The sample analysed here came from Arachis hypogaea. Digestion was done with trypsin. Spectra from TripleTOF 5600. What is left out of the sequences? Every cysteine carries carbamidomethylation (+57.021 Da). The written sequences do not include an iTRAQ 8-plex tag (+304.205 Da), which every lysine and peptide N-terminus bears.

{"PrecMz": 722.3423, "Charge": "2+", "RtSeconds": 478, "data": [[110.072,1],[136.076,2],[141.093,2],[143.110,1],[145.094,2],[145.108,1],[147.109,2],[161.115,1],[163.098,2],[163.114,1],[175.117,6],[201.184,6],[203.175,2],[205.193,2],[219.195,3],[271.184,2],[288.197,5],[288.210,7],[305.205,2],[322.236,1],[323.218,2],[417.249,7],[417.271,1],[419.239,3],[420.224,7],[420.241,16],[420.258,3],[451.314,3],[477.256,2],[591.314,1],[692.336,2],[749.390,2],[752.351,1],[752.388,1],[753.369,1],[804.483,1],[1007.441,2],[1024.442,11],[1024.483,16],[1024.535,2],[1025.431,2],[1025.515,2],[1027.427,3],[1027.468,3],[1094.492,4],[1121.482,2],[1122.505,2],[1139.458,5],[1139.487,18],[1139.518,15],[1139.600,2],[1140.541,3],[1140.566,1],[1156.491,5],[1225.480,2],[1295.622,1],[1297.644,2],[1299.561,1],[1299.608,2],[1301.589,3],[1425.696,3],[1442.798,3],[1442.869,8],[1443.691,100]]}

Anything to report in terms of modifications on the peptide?
Yes: deamidation on N1.

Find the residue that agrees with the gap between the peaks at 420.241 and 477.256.
gap=57.015; residue=glycine (G); residue mass=57.021

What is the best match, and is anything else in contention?
N(+0.98)GNTGYDEIR
ID confidence: 0.99

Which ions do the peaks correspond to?
imm. Y: 136.076
y1: 175.117
y3: 417.249
b1: 420.241
b2: 477.256
b3: 591.314
y6: 752.351
y9-NH3: 1007.441
y9: 1024.483
b7: 1027.468
b8-NH3: 1139.487
b8: 1156.491

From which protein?
transketolase (Ahy_B09g099515, A0A444XUY6), residues 315 to 324 (other genes whose proteins hold it: 1).

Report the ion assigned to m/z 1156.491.
That peak, m/z 1156.491, is b8: the first 8 residues (NGNTGYDE), charge 1+.

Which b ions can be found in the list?
b1, b2, b3, b7 and b8.

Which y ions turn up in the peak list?
y1, y3, y6 and y9.